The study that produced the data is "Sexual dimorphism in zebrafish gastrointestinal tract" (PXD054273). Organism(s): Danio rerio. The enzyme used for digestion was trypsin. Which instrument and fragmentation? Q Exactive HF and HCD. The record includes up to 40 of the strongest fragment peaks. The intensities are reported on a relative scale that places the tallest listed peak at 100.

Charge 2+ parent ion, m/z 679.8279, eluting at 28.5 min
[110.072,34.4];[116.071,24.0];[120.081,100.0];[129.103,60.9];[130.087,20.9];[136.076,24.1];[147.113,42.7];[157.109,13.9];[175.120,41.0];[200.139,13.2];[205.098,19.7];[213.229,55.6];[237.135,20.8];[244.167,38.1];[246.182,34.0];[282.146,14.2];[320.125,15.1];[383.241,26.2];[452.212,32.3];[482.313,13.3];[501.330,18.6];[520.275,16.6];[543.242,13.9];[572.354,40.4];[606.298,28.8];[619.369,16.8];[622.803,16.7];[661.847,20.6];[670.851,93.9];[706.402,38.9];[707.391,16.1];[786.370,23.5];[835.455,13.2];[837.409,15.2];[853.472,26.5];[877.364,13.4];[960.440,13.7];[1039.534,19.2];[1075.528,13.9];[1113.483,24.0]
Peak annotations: y1 +K (147.11) | y2 +V (246.18) | y3 +H (383.24) | y4 +V (482.31) | y5 +H (619.37) | y6 +S (706.40) | y7 +F (853.47) | y9 +DA (1039.53) | y9++ (520.28) | y11++ +GD (606.30) | b2 +FG (205.10) | b3 +D (320.13) | b10 (1113.48) | y1-H2O (129.10) | y1-NH3 (130.09) | y7-H2O (835.46) | internal-HV (237.14) | H immonium (110.07) | F immonium (120.08)
Candidate: FGDDAFSHVHVK (prob. 0.99)
Mods: none; Molecular formula: C62H87N17O18; Calculated monoisotopic mass: 1357.6415 Da; Mass error: -0.2 ppm; Source protein: Galectin (lgals2b, A0AB32TSX7); Position in protein: 114-125; Order not shown by the fragments: D4-A5